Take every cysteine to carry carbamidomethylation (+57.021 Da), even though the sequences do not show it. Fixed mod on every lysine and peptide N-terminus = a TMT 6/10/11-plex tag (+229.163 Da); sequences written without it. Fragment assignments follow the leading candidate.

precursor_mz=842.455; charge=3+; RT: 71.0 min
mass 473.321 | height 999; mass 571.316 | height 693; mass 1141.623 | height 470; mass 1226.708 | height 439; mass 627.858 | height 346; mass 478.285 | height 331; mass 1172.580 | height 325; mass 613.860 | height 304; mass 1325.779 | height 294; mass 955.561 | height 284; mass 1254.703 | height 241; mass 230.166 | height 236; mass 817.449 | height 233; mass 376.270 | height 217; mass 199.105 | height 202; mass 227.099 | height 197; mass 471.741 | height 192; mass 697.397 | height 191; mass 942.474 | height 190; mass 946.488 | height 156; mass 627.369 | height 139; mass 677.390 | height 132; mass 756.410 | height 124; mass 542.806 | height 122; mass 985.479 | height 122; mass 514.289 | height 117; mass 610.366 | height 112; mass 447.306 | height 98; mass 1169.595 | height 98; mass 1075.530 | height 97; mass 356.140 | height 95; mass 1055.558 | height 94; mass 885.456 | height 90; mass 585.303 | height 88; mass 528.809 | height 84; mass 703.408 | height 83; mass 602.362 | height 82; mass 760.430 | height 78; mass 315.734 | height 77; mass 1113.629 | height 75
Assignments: [(199.11, "int PE-28"), (227.10, "int PE"), (230.17, "whole tag"), (356.14, "int PEE"), (376.27, "y1"), (473.32, "y2"), (478.29, "b6^2"), (542.81, "b7^2"), (571.32, "b8^2"), (602.36, "y3"), (627.86, "b9^2"), (677.39, "b10^2"), (703.41, "y4"), (760.43, "y5"), (817.45, "y6"), (946.49, "y7"), (955.56, "b6"), (1075.53, "y8"), (1113.63, "a8"), (1141.62, "b8"), (1172.58, "y9"), (1226.71, "a9"), (1254.70, "b9")]
Top hit: VRELIDEGIVPEEGGTEPK
Match probability: 0.99
Close rivals: none close
Calculated mass: 2524.3790 Da
Matched intensity: 72%
Bonds covered: 13 of 18
Source protein: Zinc finger C3HC-type protein 1 (Zc3hc1, Q80YV2)
Location: 32-50
Order not shown by the fragments: V1-D6

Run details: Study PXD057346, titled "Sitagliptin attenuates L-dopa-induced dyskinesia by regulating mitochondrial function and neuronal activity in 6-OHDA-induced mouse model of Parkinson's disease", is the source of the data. The sample is from Mus musculus. Conditions of this sample: run type: fraction series; material: striatum; mixed conditions: vehicle + L-dopa and sitagliptin + L-dopa; fraction: fraction 07. Digested with trypsin. Precursors were fragmented using HCD; instrument: Orbitrap Exploris 240.